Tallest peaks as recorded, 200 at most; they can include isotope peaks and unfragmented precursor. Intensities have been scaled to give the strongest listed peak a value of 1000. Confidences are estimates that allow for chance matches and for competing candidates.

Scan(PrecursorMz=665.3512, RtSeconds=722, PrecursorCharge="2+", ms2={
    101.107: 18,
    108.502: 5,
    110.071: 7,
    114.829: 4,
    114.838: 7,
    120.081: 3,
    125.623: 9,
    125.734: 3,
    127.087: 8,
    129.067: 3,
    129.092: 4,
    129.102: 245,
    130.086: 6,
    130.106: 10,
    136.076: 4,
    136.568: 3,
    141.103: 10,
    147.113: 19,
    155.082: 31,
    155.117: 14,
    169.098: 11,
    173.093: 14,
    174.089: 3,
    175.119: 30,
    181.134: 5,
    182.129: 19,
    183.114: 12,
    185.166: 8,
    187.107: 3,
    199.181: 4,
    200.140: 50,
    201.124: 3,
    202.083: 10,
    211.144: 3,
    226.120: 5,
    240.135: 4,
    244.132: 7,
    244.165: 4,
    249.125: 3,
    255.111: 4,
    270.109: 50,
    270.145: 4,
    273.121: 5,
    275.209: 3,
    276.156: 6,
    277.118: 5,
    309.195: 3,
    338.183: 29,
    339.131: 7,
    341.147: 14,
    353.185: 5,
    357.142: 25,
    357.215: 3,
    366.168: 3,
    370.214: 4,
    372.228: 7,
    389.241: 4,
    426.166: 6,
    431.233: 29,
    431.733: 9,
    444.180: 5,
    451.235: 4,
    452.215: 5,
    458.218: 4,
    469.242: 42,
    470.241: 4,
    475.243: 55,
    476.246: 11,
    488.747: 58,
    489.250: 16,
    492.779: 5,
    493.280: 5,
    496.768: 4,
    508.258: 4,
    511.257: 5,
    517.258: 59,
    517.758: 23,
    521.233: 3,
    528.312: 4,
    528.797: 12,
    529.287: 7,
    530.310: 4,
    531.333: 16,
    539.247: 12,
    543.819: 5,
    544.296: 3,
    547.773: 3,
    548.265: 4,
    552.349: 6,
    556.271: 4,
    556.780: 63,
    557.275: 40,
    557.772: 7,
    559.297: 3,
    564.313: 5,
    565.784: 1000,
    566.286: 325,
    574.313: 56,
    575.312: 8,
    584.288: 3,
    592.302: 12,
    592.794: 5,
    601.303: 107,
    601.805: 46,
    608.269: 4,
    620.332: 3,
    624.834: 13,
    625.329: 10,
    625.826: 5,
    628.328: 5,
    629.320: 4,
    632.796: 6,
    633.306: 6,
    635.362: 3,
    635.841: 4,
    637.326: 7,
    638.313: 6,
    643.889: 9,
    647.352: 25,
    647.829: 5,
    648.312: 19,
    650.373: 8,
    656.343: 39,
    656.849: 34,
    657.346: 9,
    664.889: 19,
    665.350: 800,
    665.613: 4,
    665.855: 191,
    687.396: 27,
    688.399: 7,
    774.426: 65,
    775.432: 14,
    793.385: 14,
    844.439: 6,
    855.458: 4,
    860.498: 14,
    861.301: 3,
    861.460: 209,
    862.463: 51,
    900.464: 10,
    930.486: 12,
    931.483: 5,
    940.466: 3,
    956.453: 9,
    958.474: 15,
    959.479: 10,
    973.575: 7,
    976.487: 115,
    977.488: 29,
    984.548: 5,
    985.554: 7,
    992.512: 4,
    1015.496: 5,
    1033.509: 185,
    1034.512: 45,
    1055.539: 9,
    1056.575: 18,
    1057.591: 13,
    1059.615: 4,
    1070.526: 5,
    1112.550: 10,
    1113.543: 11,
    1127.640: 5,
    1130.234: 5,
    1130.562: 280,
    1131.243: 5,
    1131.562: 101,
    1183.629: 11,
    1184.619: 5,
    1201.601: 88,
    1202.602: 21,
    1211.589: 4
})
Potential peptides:
  KAPGN(deam)SSIVHYR, confident
Molecular formula: C58H92N18O18; Calculated mass: 1328.6837 Da; Mass error: +3.1 ppm; Matched intensity: 83%; Bonds covered: 11 of 11; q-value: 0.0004; Protein's organism: Methanococcus maripaludis; Residues whose order the peaks leave open: none
Explained peaks:
- 101.11: a1
- 110.07: immonium H
- 127.09: internal PG-28
- 136.08: immonium Y
- 141.10: internal AP-28
- 155.08: internal PG
- 169.10: internal AP
- 175.12: y1
- 182.13: b2-18
- 183.11: b2-17
- 200.14: b2
- 201.12: internal SI
- 226.12: internal APG
- 270.11: internal PGN(deam)
- 338.18: y2
- 341.15: internal APGN(deam)
- 357.14: internal PGN(deam)S
- 431.23: y7^2+
- 431.73: y7^2+ 13C
- 451.24: b5-18
- 452.22: b5-17
- 458.22: y3-17
- 469.24: b5
- 470.24: b5 13C
- 475.24: y3
- 476.25: y3 13C
- 488.75: y8^2+
- 489.25: y8^2+ 13C
- 496.77: b10^2+
- 508.26: y9-18^2+
- 517.26: y9^2+
- 517.76: y9^2+ 13C
- 539.25: b6-17
- 556.27: b6
- 556.78: y10-18^2+
- 565.78: y10^2+
- 566.29: y10^2+ 13C
- 574.31: y4
- 575.31: y4 13C
- 592.30: y11-18^2+
- 592.79: y11-17^2+
- 601.30: y11^2+
- 601.81: y11^2+ 13C
- 656.34: parent-18^2+
- 656.85: parent-18^2+ 13C
- 657.35: parent-18^2+ 13C2
- 665.35: parent^2+
- 665.86: parent^2+ 13C
- 687.40: y5
- 688.40: y5 13C
- 774.43: y6
- 775.43: y6 13C
- 844.44: y7-17
- 855.46: b9
- 861.46: y7
- 862.46: y7 13C
- 958.47: y8-18
- 959.48: y8-18 13C
- 976.49: y8
- 977.49: y8 13C
- 992.51: b10
- 1015.50: y9-18
- 1033.51: y9
- 1034.51: y9 13C
- 1112.55: y10-18
- 1113.54: y10-17
- 1130.56: y10
- 1131.56: y10 13C
- 1201.60: y11
- 1202.60: y11 13C

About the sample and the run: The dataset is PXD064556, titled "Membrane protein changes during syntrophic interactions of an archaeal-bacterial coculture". The study covers Nitratidesulfovibrio vulgaris str. Hildenborough and Methanococcus maripaludis S2. Experimental condition: treatment: monoculture; material: whole cells; medium: CCMA medium, anaerobic, 37 °C; time: stationary phase. Peptides were generated by digestion with trypsin. Acquired on Orbitrap Exploris 480 with HCD.